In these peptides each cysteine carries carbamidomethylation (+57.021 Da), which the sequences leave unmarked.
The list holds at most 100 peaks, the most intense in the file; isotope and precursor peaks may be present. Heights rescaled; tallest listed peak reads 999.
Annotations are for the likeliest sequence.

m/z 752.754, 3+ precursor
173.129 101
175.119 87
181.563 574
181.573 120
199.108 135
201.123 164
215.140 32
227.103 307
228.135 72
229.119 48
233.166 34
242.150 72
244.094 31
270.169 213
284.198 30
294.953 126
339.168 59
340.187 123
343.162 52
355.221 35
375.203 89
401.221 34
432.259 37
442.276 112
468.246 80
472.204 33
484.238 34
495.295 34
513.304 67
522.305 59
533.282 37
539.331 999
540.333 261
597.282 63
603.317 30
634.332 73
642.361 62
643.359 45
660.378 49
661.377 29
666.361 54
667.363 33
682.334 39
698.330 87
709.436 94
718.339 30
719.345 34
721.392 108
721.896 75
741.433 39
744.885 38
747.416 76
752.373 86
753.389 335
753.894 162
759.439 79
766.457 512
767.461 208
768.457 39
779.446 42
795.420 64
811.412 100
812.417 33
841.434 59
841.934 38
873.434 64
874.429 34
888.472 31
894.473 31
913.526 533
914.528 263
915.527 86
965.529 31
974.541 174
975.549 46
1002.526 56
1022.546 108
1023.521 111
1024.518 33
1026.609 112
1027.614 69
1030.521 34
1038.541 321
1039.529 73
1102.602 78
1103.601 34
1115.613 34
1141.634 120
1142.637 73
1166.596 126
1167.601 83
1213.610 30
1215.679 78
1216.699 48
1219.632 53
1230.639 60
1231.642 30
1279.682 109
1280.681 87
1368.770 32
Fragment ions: 539.331: y4, 913.526: y7, 766.457: y6, 914.528: y7 13C, 540.333: y4 13C, 270.169: y4^2, 767.461: y6 13C, 201.123: b2, 1141.634: y9, 1026.609: y8, 442.276: y3, 173.129: a2, 709.436: y5, 375.203: int. FGK[Acetyl], 175.119: y1, 915.527: y7 13C2, 759.439: b7, 1142.637: y9 13C, 228.135: int. NL, 242.150: int. LQ, 1027.614: y8 13C, 513.304: b5, 642.361: b6-18, 1230.639: b11, 522.305: y4-17, 1002.526: b9, 343.162: int. VEN, 660.378: b6, 229.119: int. VE, 643.359: b6-18 13C, 741.433: b7-18, 355.221: y5^2, 495.295: b5-18, 1115.613: b10, 472.204: int. ENLD, 1368.770: y11, 244.094: int. EN, 888.472: b8, 1231.642: b11 13C, 1213.610: b11-17, 661.377: b6 13C
Rank 1: TVLQAFVENLDIFGK[Acetyl]PPK[Acetyl]R, probability 90%
PTMs: acetylation on K15 and acetylation on K18
Chemical formula: C105H166N26O29
Bond coverage: 14 of 18
Measured neutral mass: 2255.240 Da
Residues the ladder does not order: T1-V2, L3-A5, P17-K18

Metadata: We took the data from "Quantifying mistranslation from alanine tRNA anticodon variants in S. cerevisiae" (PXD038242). Sampled organism(s): Saccharomyces cerevisiae. Sample conditions: material: cells; medium: medium lacking leucine and uracil. The digestion used trypsin. Peptides were fragmented with HCD and the spectra were recorded on Orbitrap Eclipse.